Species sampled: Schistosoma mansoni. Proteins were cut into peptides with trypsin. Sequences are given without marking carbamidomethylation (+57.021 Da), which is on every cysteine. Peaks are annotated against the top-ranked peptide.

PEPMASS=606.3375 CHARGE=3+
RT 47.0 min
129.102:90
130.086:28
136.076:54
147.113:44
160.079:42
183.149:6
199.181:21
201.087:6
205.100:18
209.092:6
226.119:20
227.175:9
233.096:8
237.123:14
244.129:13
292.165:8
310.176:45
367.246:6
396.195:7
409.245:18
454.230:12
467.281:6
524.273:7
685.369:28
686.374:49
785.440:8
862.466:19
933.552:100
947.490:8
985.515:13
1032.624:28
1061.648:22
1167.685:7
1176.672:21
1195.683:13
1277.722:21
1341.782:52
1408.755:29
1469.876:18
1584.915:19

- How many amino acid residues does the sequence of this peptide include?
  Length: 15 residues.

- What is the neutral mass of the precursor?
  Neutral mass = 3 × (m/z − 1.00728) = 1815.991 Da.

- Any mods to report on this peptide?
  No, none to report.

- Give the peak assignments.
  - 147.113: y1+
- 310.176: y2+
- 409.245: y3+
- 524.273: y4+
- 862.466: y7+
- 1341.782: y11+
- 1469.876: y12+
- 1584.915: y13+
- 233.096: b2+
- 1408.755: b12+
- 129.102: y1-H2O+
- 130.086: y1-NH3+
- 292.165: y2-H2O+
- 205.100: a2+
- 367.246: int PLR
- 454.230: int PLQD
- 136.076: imm Y

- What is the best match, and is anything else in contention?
  MTDKPLRIPLQDVYK (prob. 99%)

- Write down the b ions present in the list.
  b2 and b12.

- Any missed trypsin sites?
  1 skipped, after R7.

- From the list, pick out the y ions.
  y1, y2, y3, y4, y7, y11, y12 and y13.

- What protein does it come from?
  Elongation factor 1-alpha (G4VAD2), residues 245 to 259; number of other genes with the same peptide: 1.